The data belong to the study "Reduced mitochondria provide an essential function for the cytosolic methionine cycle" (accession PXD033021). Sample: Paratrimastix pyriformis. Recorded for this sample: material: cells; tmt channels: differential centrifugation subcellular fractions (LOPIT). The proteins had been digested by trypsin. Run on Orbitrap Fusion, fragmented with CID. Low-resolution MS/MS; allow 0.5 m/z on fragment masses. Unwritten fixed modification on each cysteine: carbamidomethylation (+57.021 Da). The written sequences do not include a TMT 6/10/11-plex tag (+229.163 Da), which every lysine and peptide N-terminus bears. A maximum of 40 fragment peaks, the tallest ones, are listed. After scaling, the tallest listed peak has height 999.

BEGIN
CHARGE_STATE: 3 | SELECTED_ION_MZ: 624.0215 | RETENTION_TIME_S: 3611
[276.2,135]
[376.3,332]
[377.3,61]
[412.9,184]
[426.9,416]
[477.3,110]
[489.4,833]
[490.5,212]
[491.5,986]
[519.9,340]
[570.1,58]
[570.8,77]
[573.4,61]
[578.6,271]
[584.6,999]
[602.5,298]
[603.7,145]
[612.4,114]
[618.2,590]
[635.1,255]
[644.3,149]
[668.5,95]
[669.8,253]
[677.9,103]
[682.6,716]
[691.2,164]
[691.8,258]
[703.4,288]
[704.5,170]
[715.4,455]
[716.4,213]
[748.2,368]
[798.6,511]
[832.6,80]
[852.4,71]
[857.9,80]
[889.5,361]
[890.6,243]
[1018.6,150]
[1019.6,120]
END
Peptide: SAGAGAAHEGETIIK
Est. probability: 99%
Precursor mass error: +3.5 ppm
Share of listed intensity explained: 77%
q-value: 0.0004
Species: Paratrimastix pyriformis
Observed mass: 1869.043 Da
Peaks accounted for: y1 +K (376.3) | y2 +I (489.4) | y3 +I (602.5) | y4 +T (703.4) | y5 +E (832.6) | y6 +G (889.5) | y7 +E (1018.6) | y8++ +H (578.6) | y11++ +GAA (677.9) | b5 (573.4) | b6 +A (644.3) | b7 +A (715.4) | b8 +H (852.4) | b8++ (426.9) | b9++ +E (491.5) | b10++ +G (519.9) | b11++ +E (584.6) | b12++ +T (635.1) | b13++ +I (691.8) | b14++ +I (748.2) | y8-NH3++ (570.1) | p-H2O+++ (618.2) | y1 isotope (377.3) | y2 isotope (490.5) | y4 isotope (704.5) | b7 isotope (716.4) | y6 isotope (890.6) | y7 isotope (1019.6)